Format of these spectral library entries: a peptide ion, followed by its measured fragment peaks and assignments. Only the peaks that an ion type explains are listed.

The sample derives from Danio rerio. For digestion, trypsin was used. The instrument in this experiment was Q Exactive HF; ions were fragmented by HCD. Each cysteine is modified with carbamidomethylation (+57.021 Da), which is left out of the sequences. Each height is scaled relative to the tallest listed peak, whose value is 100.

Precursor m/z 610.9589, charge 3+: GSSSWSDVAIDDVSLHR
110.07; 31 = immonium H
145.06; 31 = b2
159.09; 69 = immonium W
175.12; 33 = y1
214.08; 27 = b3-H2O
301.12; 25 = b4-H2O
512.29; 47 = y4
513.28; 25 = y9++
663.84; 47 = y12++
726.39; 38 = y6
841.42; 100 = y7
954.50; 73 = y8
1025.54; 80 = y9
Probability: 99%

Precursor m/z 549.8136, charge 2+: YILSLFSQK
120.08; 37 = immonium F
129.10; 22 = y1-H2O
130.09; 11 = y1-NH3
136.08; 78 = immonium Y
147.11; 16 = y1
249.16; 100 = a2
277.16; 27 = b2
362.20; 17 = y3
509.27; 11 = y4
622.36; 20 = y5
709.39; 29 = y6
822.47; 67 = y7
Probability: 99%

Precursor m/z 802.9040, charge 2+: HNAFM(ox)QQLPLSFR
110.07; 100 = immonium H
120.08; 27 = immonium F
175.12; 22 = y1
252.11; 69 = b2
323.15; 24 = b3
619.36; 61 = y5
732.44; 19 = y6
770.91; 78 = prec-CH4SO++
794.38; 21 = prec-NH3++
860.50; 19 = y7
986.45; 20 = b8
988.55; 22 = y8
1071.59; 25 = y9-CH4SO
1218.65; 22 = y10-CH4SO
1282.64; 19 = y10
1289.70; 45 = y11-CH4SO
1353.69; 26 = y11
1467.74; 18 = y12
Probability: 99%